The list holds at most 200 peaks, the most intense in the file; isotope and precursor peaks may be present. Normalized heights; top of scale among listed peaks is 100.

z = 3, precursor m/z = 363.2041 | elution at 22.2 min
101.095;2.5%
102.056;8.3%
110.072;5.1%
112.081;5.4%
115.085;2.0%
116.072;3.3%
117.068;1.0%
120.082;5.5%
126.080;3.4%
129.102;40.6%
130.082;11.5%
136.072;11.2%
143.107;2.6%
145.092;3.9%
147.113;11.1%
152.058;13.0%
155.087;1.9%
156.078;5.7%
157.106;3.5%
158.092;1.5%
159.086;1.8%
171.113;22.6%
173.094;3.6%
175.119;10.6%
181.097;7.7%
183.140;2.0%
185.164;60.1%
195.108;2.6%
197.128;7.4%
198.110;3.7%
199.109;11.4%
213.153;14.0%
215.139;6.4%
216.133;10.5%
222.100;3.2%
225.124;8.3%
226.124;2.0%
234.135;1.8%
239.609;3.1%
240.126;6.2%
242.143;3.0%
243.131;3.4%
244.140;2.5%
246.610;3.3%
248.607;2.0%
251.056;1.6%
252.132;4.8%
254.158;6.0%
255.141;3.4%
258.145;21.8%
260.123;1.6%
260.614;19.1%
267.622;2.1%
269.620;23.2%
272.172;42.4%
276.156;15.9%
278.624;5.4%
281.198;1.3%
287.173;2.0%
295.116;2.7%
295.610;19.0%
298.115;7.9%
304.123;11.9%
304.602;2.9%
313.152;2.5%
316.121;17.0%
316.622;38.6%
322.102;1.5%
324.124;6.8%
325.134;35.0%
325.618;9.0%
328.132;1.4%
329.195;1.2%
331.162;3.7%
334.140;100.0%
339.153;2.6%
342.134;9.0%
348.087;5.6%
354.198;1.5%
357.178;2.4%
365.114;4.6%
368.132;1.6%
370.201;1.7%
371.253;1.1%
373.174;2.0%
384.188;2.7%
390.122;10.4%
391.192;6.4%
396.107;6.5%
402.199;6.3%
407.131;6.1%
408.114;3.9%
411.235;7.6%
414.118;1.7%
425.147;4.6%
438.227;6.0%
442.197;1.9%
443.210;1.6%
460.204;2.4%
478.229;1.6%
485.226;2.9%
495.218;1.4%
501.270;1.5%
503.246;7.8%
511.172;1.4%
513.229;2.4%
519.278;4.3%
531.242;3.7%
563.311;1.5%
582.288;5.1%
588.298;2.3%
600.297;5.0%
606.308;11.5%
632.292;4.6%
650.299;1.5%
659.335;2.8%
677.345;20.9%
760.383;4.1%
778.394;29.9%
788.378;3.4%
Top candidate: VLPTASKDEK
Match probability: 99%
Modifications: none
Calculated monoisotopic mass: 1086.5921 Da
Error: -1.5 ppm
Intensity explained: 28%
Backbone bonds with an ion: 7 of 9
Taxon: Solanum tuberosum
Measured neutral mass: 1086.590 Da
Order not shown by the fragments: V1-L2, K7-D8
Fragment annotation: 185.164 a2, 129.102 y1-H2O, 778.394 y7, 258.145 y2-H2O, 677.345 y6, 276.156 y2, 606.308 y5, 147.113 y1, 102.056 imm E, 402.199 internal ASKD, 438.227 y8²⁺, 600.297 internal PTASKD, 519.278 y4, 760.383 y7-H2O, 331.162 internal SKD, 659.335 y6-H2O, 313.152 internal SKD-H2O, 357.178 internal PTAS, 460.204 internal SKDE, 588.298 y5-H2O, 287.173 internal ASK, 373.174 y3-H2O, 260.123 internal TAS, 501.270 y4-H2O

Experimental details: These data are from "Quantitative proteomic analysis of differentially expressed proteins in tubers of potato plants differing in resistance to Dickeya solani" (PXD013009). The analysed material came from Solanum tuberosum. The study compares tuber proteomes of potato cultivars and diploid Solanum hybrid clones that are highly resistant or susceptible to the soft-rot bacterium Dickeya solani. Tubers were wounded and inoculated with bacteria, mock-inoculated with water, or left intact, and sampled 8 hours later for label-free proteomics. The sample: material: tuber tissue. Proteolysis: trypsin. The instrument was Q Exactive.